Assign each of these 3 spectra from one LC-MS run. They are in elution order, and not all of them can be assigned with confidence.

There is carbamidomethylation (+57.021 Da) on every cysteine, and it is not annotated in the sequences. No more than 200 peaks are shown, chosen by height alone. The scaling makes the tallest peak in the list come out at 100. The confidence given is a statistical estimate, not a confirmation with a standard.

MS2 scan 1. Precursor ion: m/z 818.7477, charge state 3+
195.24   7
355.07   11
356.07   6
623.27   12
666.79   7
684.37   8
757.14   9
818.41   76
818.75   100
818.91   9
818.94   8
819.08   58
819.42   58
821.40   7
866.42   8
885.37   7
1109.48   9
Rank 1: GREDLIKPLVSHEESDSASLDR as its M+1 isotope
Confidence: about even
Other possibilities: none found
Neutral mass: 2453.221 Da (M+1 peak)
Annotated peaks:
623.27	y11 2+
666.79	y12 2+
821.40	y15 2+
684.37	b6
818.41	parent 3+
818.75	parent 3+ isotope
819.08	parent 3+ 2nd isotope
819.42	parent 3+ 3rd isotope

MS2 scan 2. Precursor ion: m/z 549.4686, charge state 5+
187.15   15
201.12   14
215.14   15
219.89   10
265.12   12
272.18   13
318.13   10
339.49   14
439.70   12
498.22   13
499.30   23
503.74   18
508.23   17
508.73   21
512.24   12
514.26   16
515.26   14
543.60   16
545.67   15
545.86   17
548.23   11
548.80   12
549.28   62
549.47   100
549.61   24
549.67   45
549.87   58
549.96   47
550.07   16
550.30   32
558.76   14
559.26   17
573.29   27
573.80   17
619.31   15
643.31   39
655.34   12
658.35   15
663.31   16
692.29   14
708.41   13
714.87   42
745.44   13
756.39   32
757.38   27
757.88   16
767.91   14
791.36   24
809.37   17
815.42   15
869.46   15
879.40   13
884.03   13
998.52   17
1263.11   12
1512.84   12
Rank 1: LREDELLEKEEEITHSVGHCYR as its M+1 isotope
Confidence: almost certain
Other possibilities: none found
Share of listed intensity explained: 30%; Cleavages seen: 13 of 21; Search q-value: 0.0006; Species: Aquifex aeolicus; Neutral mass: 2742.307 Da (M+1 peak)
Annotated peaks:
498.22	y3
318.13	y4 2+
692.29	y5
791.36	y6
439.70	y7 2+
508.23	y8 2+
558.76	y9 2+
514.26	b4
643.31	b5
756.39	b6
869.46	b7
998.52	b8
757.38	b12 2+
619.31	b10-H2O 2+
545.67	parent-H2O 5+
545.86	parent-NH3 5+
508.73	y8 2+ isotope
559.26	y9 2+ isotope
757.88	b12 2+ isotope

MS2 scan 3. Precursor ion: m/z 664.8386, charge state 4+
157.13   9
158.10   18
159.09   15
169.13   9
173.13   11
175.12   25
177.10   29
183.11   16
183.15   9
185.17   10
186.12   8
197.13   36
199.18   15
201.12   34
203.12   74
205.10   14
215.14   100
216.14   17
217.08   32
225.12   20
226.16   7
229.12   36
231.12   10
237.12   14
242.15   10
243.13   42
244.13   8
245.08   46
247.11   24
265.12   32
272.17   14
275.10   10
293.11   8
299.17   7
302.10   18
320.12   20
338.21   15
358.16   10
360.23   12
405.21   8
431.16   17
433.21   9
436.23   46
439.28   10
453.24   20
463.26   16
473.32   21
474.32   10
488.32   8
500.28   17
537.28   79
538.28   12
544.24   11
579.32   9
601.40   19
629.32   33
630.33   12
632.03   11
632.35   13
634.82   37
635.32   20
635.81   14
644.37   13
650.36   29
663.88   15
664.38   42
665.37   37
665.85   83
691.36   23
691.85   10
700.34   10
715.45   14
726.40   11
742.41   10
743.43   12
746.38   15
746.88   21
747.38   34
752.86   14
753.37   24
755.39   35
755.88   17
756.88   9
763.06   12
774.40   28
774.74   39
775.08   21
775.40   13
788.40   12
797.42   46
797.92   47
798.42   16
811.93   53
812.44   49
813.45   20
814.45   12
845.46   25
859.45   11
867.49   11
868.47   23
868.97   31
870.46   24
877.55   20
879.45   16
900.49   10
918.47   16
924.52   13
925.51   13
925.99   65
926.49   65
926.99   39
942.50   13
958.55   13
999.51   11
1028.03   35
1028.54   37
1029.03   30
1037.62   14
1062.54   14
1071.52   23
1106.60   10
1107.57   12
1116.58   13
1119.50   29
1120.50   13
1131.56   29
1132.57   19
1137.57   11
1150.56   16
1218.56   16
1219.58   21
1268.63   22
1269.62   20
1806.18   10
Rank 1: ELLDEGFDLIQLHGDEDIELGKR as its M+2 isotope
Confidence: almost certain
Other possibilities: none found
Share of listed intensity explained: 36%; Cleavages seen: 14 of 22; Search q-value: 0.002; Species: Aquifex aeolicus; Neutral mass: 2655.325 Da (M+2 peak)
Annotated peaks:
175.12	y1
360.23	y3
473.32	y4
715.45	y6
1131.56	y10
1268.63	y11
634.82	y11 2+
691.36	y12 2+
755.39	y13 2+
811.93	y14 2+
868.47	y15 2+
579.32	y15 3+
925.99	y16 2+
999.51	y17 2+
1028.03	y18 2+
243.13	b2
813.45	y7-NH3
746.38	y13-H2O 2+
746.88	y13-NH3 2+
225.12	b2-H2O
338.21	b3-H2O
453.24	b4-H2O
215.14	a2
302.10	internal DEG
320.12	internal GFD
358.16	internal LDE
433.21	internal GFDL
436.23	internal QLHG
216.14	a2 isotope
635.32	y11 2+ isotope
691.85	y12 2+ isotope
747.38	y13-NH3 2+ isotope
812.44	y14 2+ isotope
814.45	y7-NH3 isotope
868.97	y15 2+ isotope
926.49	y16 2+ isotope
926.99	y16 2+ 2nd isotope
1132.57	y10 isotope

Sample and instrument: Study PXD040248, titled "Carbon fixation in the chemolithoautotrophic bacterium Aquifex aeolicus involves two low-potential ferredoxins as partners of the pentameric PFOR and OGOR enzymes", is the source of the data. This sample is of Aquifex aeolicus origin. Sample conditions: strain: VF5; material: cells; medium: SME mineral medium with H2/CO2 and thiosulfate; time: late exponential phase; extract: soluble fraction. Proteolytic enzyme: trypsin. Recorded with HCD fragmentation (instrument: Q Exactive).